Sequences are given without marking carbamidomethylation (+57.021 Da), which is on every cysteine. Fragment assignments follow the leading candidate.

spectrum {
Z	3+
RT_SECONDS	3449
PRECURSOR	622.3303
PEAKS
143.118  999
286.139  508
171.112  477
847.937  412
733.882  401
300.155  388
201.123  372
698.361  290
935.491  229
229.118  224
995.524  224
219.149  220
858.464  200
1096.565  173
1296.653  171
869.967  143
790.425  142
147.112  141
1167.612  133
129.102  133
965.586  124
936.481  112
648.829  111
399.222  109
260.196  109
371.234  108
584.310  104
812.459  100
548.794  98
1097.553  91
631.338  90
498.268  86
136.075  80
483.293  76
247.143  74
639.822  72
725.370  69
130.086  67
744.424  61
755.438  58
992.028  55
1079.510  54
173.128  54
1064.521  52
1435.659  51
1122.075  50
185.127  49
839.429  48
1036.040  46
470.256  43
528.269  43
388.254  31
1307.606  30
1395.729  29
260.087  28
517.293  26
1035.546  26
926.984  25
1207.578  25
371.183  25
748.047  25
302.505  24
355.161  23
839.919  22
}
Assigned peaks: y(1) +K (147.112) | y(2) +L (260.196) | y(3) +Q (388.254) | y(4) +E (517.293) | y(5) +N (631.338) | y(6) +L (744.424) | y(7) +N (858.464) | y(8) +H (995.524) | y(8)^2 (498.268) | y(9) +T (1096.565) | y(9)^2 (548.794) | y(10) +A (1167.612) | y(10)^2 (584.310) | y(11) +E (1296.653) | y(11)^2 (648.829) | y(12) +V (1395.729) | y(13)^2 +A (733.882) | y(14)^2 +I (790.425) | y(15)^2 +D (847.937) | b(2) +AV (171.112) | b(3) +D (286.139) | b(4) +I (399.222) | b(5) +A (470.256) | b(7) +VE (698.361) | y(1)-H2O (129.102) | y(1)-NH3 (130.086) | y(11)-H2O^2 (639.822) | y(13)-NH3^2 (725.370) | y(15)-NH3^2 (839.429) | a(2) (143.118) | int. IA (185.127) | int. DI-CO (201.123) | int. DI (229.118) | int. DIA (300.155)
Candidates: {"AVDIAVEATHNLNEQLK": "confident"}
Mods: none; Elemental formula: C80H133N23O28; Calculated mass: 1863.9690 Da; Intensity explained: 76%; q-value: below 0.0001; Source protein: Apolipophorin-III (A0A7M7G3C1); Organism: Nasonia vitripennis; Precursor neutral mass: 1863.969 Da; Residues the ladder does not order: A1-V2

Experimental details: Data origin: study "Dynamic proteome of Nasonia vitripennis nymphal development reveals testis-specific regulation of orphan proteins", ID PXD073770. Sample origin: Nasonia vitripennis. The digesting enzyme was trypsin. Acquired on Q Exactive HF.